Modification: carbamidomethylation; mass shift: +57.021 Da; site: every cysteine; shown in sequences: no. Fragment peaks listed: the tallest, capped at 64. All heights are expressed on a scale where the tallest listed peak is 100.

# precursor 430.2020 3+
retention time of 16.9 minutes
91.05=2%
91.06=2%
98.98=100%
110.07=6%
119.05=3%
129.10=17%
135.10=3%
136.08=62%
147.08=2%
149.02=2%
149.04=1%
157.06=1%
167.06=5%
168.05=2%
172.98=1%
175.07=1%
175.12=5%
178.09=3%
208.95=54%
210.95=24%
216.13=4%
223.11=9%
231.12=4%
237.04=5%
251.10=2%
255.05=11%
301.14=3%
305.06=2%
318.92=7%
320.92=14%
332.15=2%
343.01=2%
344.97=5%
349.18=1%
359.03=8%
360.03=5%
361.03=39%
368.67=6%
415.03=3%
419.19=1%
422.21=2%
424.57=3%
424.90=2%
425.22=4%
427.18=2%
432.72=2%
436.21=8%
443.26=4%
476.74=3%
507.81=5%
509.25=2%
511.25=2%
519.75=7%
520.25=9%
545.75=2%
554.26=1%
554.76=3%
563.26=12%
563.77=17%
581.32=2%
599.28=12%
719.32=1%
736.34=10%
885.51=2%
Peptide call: YSSSKHYSSSR - firm, 99%
Precursor error: -0.2 ppm
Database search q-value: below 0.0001
Protein: Keratin, type I cytoskeletal 10 (KRT10, P13645)
Taxon: Homo sapiens
Stretches of unproven order: none
Marked peaks:
91.05=2% n/a
91.06=2% n/a
98.98=100% n/a
110.07=6% Imm-H
119.05=3% n/a
129.10=17% n/a
135.10=3% n/a
136.08=62% Imm-Y
147.08=2% n/a
149.02=2% n/a
149.04=1% n/a
157.06=1% n/a
167.06=5% n/a
168.05=2% n/a
172.98=1% n/a
175.07=1% n/a
175.12=5% y1
178.09=3% n/a
208.95=54% n/a
210.95=24% n/a
216.13=4% n/a
223.11=9% a2
231.12=4% n/a
237.04=5% n/a
251.10=2% b2
255.05=11% n/a
301.14=3% n/a
305.06=2% n/a
318.92=7% n/a
320.92=14% n/a
332.15=2% n/a
343.01=2% n/a
344.97=5% n/a
349.18=1% y3
359.03=8% n/a
360.03=5% n/a
361.03=39% n/a
368.67=6% y6^2
415.03=3% n/a
419.19=1% y4-17
422.21=2% n/a
424.57=3% n/a
424.90=2% n/a
425.22=4% n/a
427.18=2% n/a
432.72=2% y7^2
436.21=8% y4
443.26=4% n/a
476.74=3% n/a
507.81=5% n/a
509.25=2% n/a
511.25=2% n/a
519.75=7% y9^2
520.25=9% n/a
545.75=2% n/a
554.26=1% y10-18^2
554.76=3% n/a
563.26=12% y10^2
563.77=17% y10^2 iso1
581.32=2% n/a
599.28=12% y5
719.32=1% n/a
736.34=10% y6
885.51=2% n/a

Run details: The study's record names Homo sapiens and Mus musculus. Proteolysis: trypsin. Measured on Q Exactive.